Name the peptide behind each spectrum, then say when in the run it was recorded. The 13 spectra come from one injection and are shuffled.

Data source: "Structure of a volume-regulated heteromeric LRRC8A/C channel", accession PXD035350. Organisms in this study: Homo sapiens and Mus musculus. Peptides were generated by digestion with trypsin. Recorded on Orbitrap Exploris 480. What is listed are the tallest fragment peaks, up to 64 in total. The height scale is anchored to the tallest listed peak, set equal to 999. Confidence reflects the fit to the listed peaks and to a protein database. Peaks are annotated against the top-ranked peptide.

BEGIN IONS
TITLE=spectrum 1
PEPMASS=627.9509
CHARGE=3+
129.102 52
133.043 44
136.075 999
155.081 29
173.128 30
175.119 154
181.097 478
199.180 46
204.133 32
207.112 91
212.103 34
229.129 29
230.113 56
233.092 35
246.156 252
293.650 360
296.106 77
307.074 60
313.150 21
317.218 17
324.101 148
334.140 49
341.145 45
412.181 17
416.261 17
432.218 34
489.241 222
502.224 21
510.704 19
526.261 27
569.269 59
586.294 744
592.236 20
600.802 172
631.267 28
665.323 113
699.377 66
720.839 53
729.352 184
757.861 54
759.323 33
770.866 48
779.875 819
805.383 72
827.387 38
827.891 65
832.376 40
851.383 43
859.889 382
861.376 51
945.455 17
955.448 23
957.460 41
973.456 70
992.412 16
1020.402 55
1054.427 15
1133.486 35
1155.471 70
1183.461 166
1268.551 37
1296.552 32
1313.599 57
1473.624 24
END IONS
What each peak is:
133.043	immonium C(cam)
136.075	immonium Y
155.081	internal PG
175.119	y1
212.103	internal PGG
229.129	y2-NH3
230.113	internal TQ
246.156	y2
293.650	y6^2
296.106	a2
324.101	b2
341.145	internal PGGE
412.181	internal PGGEA
432.218	y4
489.241	y5
502.224	internal ESRE
569.269	y6-NH3
586.294	y6
592.236	b9^2
600.802	y11^2
665.323	y12^2
699.377	y7
720.839	y13-NH3^2
729.352	y13^2
770.866	y14-H2O^2
779.875	y14^2
851.383	y15-NH3^2
859.889	y15^2
957.460	y9
1054.427	b8
1155.471	a9
1183.461	b9
1268.551	a10
1296.552	b10
First choice: YC(cam)TQESREEIPGGEAR (prob. 99%)
Eluted at 39.7 min

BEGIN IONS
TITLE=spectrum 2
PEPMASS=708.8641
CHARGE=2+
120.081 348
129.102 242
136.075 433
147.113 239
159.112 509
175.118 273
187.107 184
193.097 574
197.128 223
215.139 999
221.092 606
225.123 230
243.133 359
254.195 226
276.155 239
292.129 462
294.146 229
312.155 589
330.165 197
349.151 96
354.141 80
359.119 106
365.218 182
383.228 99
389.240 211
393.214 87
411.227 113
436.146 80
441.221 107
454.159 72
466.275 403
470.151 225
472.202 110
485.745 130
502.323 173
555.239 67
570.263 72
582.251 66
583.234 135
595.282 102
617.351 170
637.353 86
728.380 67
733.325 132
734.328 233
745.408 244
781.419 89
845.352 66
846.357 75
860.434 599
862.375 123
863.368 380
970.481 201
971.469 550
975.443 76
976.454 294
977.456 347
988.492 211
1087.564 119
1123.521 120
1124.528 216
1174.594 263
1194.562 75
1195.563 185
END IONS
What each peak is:
129.102	y1-H2O
147.113	y1
159.112	internal SV-CO
187.107	internal SV
215.139	a2
225.123	b2-H2O
243.133	b2
276.155	y2
312.155	b3-H2O
330.165	b3
359.119	internal N(deam)QD
389.240	y3
411.227	b4-H2O
472.202	internal N(deam)QDL
485.745	y8-H2O^2
502.323	y4
617.351	y5
728.380	y6-NH3
745.408	y6
860.434	y7
970.481	y8-H2O
971.469	y8-NH3
988.492	y8
1087.564	y9
1174.594	y10
First choice: ELSVQN(deam)QDLIEK (prob. 99%)
Eluted at 64.8 min

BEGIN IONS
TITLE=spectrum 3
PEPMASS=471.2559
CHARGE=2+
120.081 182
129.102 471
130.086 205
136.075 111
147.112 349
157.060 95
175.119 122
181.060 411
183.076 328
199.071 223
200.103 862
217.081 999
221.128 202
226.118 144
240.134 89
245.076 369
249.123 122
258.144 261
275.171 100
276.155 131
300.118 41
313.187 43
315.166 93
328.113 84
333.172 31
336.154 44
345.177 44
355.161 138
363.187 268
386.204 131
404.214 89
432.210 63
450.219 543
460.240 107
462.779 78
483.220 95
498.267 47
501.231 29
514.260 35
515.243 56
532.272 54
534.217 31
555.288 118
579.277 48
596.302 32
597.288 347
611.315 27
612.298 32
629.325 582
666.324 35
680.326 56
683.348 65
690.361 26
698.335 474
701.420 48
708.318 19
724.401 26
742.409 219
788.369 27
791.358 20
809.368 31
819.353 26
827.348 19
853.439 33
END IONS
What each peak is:
129.102	y1-H2O
130.086	y1-NH3
147.112	y1
183.076	b2-NH3
200.103	b2
258.144	y2-NH3
275.171	y2
313.187	b3
315.166	y5^2
355.161	internal PQE
386.204	y3-H2O
404.214	y3
483.220	internal PQEQ
514.260	y4-H2O
515.243	y4-NH3
532.272	y4
611.315	y5-H2O
612.298	y5-NH3
629.325	y5
724.401	y6-H2O
742.409	y6
853.439	y7-NH3
First choice: AQLPQEQK (prob. 99%)
Eluted at 25.4 min

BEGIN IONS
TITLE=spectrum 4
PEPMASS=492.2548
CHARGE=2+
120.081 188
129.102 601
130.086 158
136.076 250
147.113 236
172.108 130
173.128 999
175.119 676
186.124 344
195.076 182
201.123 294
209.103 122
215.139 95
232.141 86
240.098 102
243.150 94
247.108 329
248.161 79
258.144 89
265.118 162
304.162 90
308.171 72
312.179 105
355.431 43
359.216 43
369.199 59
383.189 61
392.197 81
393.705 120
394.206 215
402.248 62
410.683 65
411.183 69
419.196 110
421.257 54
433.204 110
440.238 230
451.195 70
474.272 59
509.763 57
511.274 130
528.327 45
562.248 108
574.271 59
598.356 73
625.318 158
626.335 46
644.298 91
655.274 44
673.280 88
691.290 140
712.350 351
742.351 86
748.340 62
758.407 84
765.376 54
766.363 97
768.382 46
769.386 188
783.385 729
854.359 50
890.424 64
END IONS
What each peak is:
173.128	a2
175.119	y1
201.123	b2
209.103	internal AH
232.141	y2
369.199	y3
383.189	y8-H2O^2
392.197	y8^2
440.238	y4
511.274	y5
625.318	y6
712.350	y7
765.376	y8-H2O
766.363	y8-NH3
783.385	y8
First choice: SIASNAAHGR (prob. 99%)
Eluted at 20.7 min

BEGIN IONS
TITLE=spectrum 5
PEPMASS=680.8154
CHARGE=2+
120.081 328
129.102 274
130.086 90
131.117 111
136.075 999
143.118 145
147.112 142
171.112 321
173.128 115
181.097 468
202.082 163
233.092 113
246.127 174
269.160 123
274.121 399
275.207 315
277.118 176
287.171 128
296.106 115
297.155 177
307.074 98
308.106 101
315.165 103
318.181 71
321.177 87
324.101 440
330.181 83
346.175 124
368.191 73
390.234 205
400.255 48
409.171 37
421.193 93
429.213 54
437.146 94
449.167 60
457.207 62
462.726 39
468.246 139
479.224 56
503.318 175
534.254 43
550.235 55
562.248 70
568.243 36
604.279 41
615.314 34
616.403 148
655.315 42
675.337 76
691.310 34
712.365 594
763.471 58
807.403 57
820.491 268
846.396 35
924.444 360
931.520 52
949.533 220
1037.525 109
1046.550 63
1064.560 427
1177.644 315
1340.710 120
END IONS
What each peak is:
120.081	immonium F
129.102	y1-H2O
130.086	y1-NH3
136.075	immonium Y
147.112	y1
296.106	a2
321.177	y3
324.101	b2
457.207	internal PDPF
462.726	y8^2
468.246	y4
604.279	internal PDPFF
615.314	y5
691.310	internal PDPFFS
712.365	y6
924.444	y8
1037.525	y9
First choice: YC(cam)LPDPFFSSK (prob. 99%)
Eluted at 95.0 min

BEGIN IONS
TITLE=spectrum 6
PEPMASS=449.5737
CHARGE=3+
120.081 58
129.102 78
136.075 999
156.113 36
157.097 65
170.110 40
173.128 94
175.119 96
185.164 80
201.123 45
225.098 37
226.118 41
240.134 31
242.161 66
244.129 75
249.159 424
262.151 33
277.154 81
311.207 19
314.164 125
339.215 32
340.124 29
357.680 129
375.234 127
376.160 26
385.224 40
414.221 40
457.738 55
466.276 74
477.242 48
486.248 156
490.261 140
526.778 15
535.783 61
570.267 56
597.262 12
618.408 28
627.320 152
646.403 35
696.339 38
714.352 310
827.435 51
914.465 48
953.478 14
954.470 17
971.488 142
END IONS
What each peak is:
129.102	internal VG-CO
136.075	immonium Y
157.097	internal VG
173.128	internal SL-CO
175.119	y1
201.123	internal SL
225.098	internal SH
226.118	internal VGS-H2O
244.129	internal VGS
249.159	a2
262.151	y2
277.154	b2
314.164	y5^2
340.124	internal SHD
357.680	y6^2
375.234	y3
414.221	y7^2
457.738	y8^2
477.242	y9-H2O^2
486.248	y9^2
490.261	y4
526.778	y10-H2O^2
535.783	y10^2
627.320	y5
696.339	y6-H2O
714.352	y6
827.435	y7
914.465	y8
953.478	y9-H2O
954.470	b9-H2O
971.488	y9
First choice: YLVGSLSHDISR (prob. 99%)
Eluted at 66.7 min

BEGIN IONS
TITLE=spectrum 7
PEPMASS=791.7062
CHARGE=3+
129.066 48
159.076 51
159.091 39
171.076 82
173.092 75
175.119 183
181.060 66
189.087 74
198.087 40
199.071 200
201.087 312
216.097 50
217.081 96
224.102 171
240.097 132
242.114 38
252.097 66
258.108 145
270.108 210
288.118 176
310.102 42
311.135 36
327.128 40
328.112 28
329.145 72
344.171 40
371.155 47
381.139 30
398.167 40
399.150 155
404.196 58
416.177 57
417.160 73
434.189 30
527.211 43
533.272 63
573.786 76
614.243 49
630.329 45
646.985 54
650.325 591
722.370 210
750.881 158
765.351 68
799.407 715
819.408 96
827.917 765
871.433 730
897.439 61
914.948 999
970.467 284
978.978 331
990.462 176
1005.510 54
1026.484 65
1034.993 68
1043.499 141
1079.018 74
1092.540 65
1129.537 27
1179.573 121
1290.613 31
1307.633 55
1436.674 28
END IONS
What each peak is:
159.076	internal SA
159.091	immonium W
173.092	internal AE-CO
175.119	y1
189.087	a2
198.087	internal QS-H2O
199.071	b2-H2O
201.087	internal AE
216.097	internal QS
217.081	b2
224.102	internal SGP-H2O
240.097	internal EQ-H2O
242.114	internal SGP
258.108	internal EQ
270.108	b3-H2O
288.118	b3
311.135	internal AEQ-H2O
329.145	internal AEQ
344.171	y2-NH3
399.150	b4-H2O
416.177	internal SAEQ
417.160	b4
527.211	b5-H2O
573.786	y9^2
614.243	b6-H2O
630.329	y10^2
650.325	y5
722.370	y12^2
750.881	y13^2
765.351	y6
799.407	y14^2
819.408	y15-NH3^2
827.917	y15^2
871.433	y16^2
914.948	y17^2
970.467	y18-NH3^2
978.978	y18^2
990.462	y8
1034.993	y19-NH3^2
1043.499	y19^2
1079.018	y20^2
1129.537	y9-NH3
First choice: ESAEQSSGPGPSLRPQN(deam)STTWR (prob. 99%)
Eluted at 57.9 min

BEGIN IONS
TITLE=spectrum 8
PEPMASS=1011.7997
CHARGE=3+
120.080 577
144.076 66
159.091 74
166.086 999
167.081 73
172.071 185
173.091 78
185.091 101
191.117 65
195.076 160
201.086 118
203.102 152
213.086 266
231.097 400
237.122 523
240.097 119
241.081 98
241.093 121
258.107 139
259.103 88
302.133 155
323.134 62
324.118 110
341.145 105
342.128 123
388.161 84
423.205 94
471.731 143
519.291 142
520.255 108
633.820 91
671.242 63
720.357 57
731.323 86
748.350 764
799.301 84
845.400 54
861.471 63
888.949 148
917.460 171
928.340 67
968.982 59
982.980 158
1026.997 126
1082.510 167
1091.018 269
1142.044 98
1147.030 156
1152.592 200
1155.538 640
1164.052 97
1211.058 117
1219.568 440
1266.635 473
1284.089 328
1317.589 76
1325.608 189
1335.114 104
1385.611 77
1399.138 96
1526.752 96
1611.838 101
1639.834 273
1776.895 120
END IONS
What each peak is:
120.080	immonium F
144.076	a2
159.091	immonium W
166.086	y1
172.071	b2
173.091	internal EA-CO
201.086	internal EA
203.102	internal ET-CO
213.086	internal ET-H2O
231.097	internal ET
237.122	y2
240.097	internal EQ-H2O
241.093	b3-H2O
258.107	internal EQ
259.103	b3
302.133	internal TEA
388.161	b4-H2O
423.205	b7^2
471.731	b8^2
519.291	internal PPPLN
520.255	b9^2
633.820	b11^2
720.357	a6
731.323	b6-NH3
748.350	b6
845.400	b7
888.949	b15^2
917.460	b16^2
982.980	b17^2
1082.510	b19-NH3^2
1091.018	b19^2
1147.030	b20-NH3^2
1152.592	b10
1155.538	b20^2
1211.058	b21-NH3^2
1219.568	b21^2
1266.635	b11
1284.089	b22^2
1325.608	b23-H2O^2
1399.138	b24^2
1526.752	b13
1611.838	a14
1639.834	b14
1776.895	b15
First choice: NGSFWRPPPLNPYLHGMSEEQETEAF (prob. 99%)
Eluted at 95.9 min

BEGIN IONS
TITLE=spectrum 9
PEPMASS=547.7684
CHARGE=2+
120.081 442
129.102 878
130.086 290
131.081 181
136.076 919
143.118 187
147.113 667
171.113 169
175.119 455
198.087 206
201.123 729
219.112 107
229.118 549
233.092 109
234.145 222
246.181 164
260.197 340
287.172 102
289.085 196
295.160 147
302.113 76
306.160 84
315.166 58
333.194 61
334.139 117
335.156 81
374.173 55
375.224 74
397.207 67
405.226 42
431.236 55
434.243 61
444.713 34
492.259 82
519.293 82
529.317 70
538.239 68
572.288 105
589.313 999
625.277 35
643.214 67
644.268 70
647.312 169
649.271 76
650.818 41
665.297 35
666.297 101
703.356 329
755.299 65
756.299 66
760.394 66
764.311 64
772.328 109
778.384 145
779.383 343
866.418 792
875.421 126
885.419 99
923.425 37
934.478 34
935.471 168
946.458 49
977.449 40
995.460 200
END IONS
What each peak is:
136.076	immonium Y
175.119	y1
201.123	a2
229.118	b2
295.160	y5^2
374.173	b3-H2O
405.226	y3
492.259	y4
572.288	y5-NH3
589.313	y5
703.356	y6
866.418	y7
977.449	y8-H2O
995.460	y8
First choice: VEYNPSMVR (prob. 99%)
Eluted at 50.1 min

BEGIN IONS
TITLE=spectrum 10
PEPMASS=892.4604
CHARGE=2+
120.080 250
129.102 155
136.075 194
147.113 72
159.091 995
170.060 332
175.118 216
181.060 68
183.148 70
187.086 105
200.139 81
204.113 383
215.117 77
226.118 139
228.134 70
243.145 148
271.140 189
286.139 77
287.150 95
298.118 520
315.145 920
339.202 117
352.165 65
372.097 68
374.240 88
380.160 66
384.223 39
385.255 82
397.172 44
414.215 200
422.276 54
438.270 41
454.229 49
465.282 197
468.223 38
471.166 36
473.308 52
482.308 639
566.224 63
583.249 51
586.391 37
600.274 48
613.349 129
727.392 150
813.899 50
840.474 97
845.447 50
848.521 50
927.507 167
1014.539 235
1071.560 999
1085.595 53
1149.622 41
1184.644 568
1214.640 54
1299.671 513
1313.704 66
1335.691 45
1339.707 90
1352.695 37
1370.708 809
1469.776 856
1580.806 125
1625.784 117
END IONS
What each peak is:
159.091	immonium W
175.118	y1
200.139	internal QV-CO
228.134	internal QV
286.139	internal VAD
287.150	a2
298.118	b2-NH3
315.145	b2
385.255	y3
414.215	b3
465.282	y4-NH3
468.223	b4-NH3
482.308	y4
583.249	b5-NH3
600.274	b5
613.349	y5
727.392	y6
840.474	y7
927.507	y8
1014.539	y9
1071.560	y10
1184.644	y11
1299.671	y12
1352.695	y13-H2O
1370.708	y13
1469.776	y14
1580.806	y15-NH3
First choice: WQVADLGSSLNMPPLR (prob. 99%)
Eluted at 96.7 min

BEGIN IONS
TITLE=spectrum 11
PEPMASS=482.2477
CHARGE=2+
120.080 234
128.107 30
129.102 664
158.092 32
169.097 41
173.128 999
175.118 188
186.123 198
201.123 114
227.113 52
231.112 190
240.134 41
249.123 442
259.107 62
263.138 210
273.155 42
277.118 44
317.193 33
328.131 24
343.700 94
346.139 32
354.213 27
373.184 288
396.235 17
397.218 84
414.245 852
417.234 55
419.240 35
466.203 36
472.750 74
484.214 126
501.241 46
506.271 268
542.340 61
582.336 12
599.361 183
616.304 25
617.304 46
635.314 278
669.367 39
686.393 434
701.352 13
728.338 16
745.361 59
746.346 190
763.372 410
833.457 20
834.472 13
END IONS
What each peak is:
120.080	immonium F
173.128	a2
201.123	b2
263.138	y2
373.184	y6-H2O^2
419.240	y3
501.241	internal QESR
506.271	y4
617.304	y5-H2O
635.314	y5
701.352	b6
745.361	y6-H2O
746.346	y6-NH3
763.372	y6
First choice: SLQESRPF (prob. 99%)
Eluted at 50.7 min

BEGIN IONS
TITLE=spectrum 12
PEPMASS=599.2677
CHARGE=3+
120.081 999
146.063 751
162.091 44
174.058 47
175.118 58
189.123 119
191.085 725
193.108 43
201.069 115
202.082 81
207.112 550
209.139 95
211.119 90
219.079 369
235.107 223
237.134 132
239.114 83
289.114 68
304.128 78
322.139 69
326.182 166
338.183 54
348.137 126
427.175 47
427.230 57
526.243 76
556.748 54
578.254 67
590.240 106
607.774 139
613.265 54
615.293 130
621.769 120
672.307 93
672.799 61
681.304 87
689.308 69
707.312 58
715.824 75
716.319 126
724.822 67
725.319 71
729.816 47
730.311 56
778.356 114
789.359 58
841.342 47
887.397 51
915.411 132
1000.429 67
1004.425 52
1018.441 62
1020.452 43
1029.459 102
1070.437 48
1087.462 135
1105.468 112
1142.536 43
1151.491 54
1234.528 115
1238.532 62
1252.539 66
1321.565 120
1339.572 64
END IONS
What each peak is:
120.081	immonium F
189.123	y2
191.085	a2
201.069	b2-H2O
202.082	internal SN
207.112	internal SF-CO
209.139	internal HV-CO
211.119	internal TH-CO
219.079	b2
235.107	internal SF
237.134	internal HV
239.114	internal TH
289.114	internal SSN
304.128	internal SFS-H2O
322.139	internal SFS
326.182	y3
338.183	internal THV
348.137	b3-H2O
427.175	internal GMTH
427.230	y4
615.293	y6
672.307	y12^2
707.312	y13-NH3^2
715.824	y13^2
778.356	y7
789.359	y14^2
915.411	y8
1000.429	b9-H2O
1018.441	b9
1029.459	y9
1142.536	y10
1238.532	b11
First choice: MSFSSNLNHYGMTHVA (prob. 99%)
Eluted at 75.2 min

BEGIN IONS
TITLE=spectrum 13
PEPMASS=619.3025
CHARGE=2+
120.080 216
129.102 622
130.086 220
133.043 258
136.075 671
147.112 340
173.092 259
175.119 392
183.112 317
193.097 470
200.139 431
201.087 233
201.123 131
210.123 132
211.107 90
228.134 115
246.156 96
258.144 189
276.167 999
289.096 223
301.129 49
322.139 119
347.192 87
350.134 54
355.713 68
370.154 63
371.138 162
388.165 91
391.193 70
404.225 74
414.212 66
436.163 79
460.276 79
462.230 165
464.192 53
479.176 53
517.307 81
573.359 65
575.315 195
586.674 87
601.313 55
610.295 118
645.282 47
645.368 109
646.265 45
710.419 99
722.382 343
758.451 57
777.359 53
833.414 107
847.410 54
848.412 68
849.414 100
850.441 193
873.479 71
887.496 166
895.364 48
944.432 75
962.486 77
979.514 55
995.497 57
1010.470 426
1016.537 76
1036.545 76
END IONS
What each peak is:
120.080	immonium F
133.043	immonium C(cam)
175.119	y1
200.139	a2
210.123	b2-H2O
211.107	b2-NH3
228.134	b2
276.167	y2
289.096	internal C(cam)Q
370.154	b3-H2O
371.138	b3-NH3
388.165	b3
391.193	y3
436.163	internal C(cam)QF
462.230	y4
575.315	y5
610.295	parent-H2O^2
645.282	b5-H2O
646.265	b5-NH3
722.382	y6
833.414	y7-NH3
847.410	b7
850.441	y7
944.432	b8-H2O
1010.470	y8
First choice: QVC(cam)QFLADTR (prob. 99%)
Eluted at 62.3 min